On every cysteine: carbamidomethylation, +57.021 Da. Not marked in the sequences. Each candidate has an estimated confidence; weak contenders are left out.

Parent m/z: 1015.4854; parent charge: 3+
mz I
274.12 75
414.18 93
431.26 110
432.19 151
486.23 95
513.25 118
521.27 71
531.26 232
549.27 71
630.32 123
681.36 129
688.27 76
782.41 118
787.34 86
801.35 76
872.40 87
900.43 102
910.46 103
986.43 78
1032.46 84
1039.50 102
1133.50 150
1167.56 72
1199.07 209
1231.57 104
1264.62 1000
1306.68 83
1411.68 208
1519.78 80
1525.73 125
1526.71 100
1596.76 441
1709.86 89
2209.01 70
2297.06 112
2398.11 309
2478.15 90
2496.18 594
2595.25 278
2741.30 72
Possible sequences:
1. GTGSFVVTSSMSGHIANFPQEQTSYNVAK (confidence 99%)
Mods: none
Elemental formula: C132H202N36O45S
Explained intensity: 69%
Cleavages seen: 15 of 28
Source protein: L-xylulose reductase (BJF96_g3324, A0A2J8C9H0)
Residues: 149-177
Measured neutral mass: 3043.434 Da
Residues whose order the peaks leave open: G1-F5, T8-S9, S10-H14, S24-Y25, N26-K29
Assigned peaks:
431.26	y(4)
681.36	y(6)
782.41	y(7)
910.46	y(8)
1039.50	y(9)
1167.56	y(10)
1264.62	y(11)
1411.68	y(12)
1525.73	y(13)
1596.76	y(14)
1709.86	y(15)
2209.01	y(20)
1199.07	y(22)++
2496.18	y(23)
2595.25	y(24)
549.27	b(6)
2478.15	y(23)-H2O
432.19	b(5)-H2O
531.26	b(6)-H2O
630.32	b(7)-H2O
521.27	a(6)

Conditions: Sample species: Verticillium dahliae JR2. Mycelium grown 72 h in potato dextrose medium; lysate GFP-Trap pull-down, glycine elution, chloroform-methanol precipitation, RapiGest, trypsin digestion, StageTip cleanup; nanoLC on PepMap C18 50 cm column, Q Exactive HF, HCD, label-free quantification. Recorded for this sample: strain: JR2; material: mycelium; medium: potato dextrose medium; time: 72 h growth; extract: GFP-Trap affinity pull-down. Proteolytic enzyme: trypsin. Instrument: Q Exactive HF. The peak lists were processed by MaxQuant, which moves fragments of known charge to their 1+ m/z.